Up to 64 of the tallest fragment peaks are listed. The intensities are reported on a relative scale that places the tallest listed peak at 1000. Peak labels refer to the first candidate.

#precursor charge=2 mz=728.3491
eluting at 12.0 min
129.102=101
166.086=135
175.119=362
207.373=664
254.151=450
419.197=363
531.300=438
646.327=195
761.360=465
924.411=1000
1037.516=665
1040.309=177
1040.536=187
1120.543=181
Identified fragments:
m/z 175.119: y1
m/z 531.300: y4
m/z 646.327: y5
m/z 761.360: y6
m/z 924.411: y7
m/z 419.197: b4
m/z 1120.543: y9-CH4SO
m/z 254.151: b3-H2O
Best match: ATVM(+15.99)LYDDGNK(+57.02)R
Probability correct: 0.70
Precursor neutral mass: 1454.684 Da

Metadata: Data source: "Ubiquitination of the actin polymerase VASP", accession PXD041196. organism=Homo sapiens. Sample conditions: strain: HEK293; material: immunoprecipitated Myc-VASP gel band; genotype: overexpression of Myc-tagged human VASP; treatment: MG-132; dose: 10 µM; time: 1 h; extract: Myc immunoprecipitation. Peptides were generated by digestion with trypsin. For these measurements the instrument was Q Exactive HF and fragmentation was done by HCD.